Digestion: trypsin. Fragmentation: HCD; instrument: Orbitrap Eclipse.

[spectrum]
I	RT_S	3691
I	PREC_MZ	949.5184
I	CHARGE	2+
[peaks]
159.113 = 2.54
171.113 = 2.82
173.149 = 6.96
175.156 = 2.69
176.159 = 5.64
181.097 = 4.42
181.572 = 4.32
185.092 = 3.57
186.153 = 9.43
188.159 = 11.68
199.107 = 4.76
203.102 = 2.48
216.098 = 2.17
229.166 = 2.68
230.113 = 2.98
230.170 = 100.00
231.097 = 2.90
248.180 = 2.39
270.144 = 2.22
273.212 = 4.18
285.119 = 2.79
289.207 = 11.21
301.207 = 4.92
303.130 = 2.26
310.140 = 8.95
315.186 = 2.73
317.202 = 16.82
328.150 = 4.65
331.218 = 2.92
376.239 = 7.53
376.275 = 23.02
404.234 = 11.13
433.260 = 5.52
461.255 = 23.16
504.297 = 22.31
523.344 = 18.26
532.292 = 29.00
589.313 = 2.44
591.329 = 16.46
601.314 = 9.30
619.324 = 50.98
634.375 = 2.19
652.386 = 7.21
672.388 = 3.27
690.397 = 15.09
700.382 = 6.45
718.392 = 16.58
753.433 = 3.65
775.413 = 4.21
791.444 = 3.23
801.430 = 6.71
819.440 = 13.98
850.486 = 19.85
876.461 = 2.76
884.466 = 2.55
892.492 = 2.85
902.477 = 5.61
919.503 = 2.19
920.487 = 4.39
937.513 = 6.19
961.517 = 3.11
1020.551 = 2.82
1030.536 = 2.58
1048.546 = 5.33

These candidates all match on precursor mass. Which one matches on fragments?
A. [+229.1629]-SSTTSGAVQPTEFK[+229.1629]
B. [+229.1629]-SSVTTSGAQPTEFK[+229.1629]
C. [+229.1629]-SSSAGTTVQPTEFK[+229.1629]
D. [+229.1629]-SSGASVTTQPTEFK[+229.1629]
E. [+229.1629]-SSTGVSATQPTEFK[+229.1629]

Candidate D. Counting the matched b and y ions gives 9 for A, 9 for B, 10 for C, 14 for D and 11 for E.

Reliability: firm
Peak labels:
376.275,y_1
523.344,y_2
652.386,y_3
753.433,y_4
850.486,y_5
317.202,b_1
404.234,b_2
461.255,b_3
532.292,b_4
619.324,b_5
718.392,b_6
819.440,b_7
920.487,b_8
1048.546,b_9
634.375,y_3-H2O
961.517,y_6-NH3
601.314,b_5-H2O
700.382,b_6-H2O
801.430,b_7-H2O
902.477,b_8-H2O
1030.536,b_9-H2O
289.207,a_1
376.239,a_2
433.260,a_3
504.297,a_4
591.329,a_5
690.397,a_6
791.444,a_7
892.492,a_8
1020.551,a_9
171.113,int PT-CO
181.097,int PT-H2O
185.092,int TT-H2O
199.107,int PT
203.102,int TT
216.098,int SGA
230.113,int TQ
231.097,int TE
303.130,int SGAS
310.140,int PTE-H2O
328.150,int PTE
230.170,cleaved tag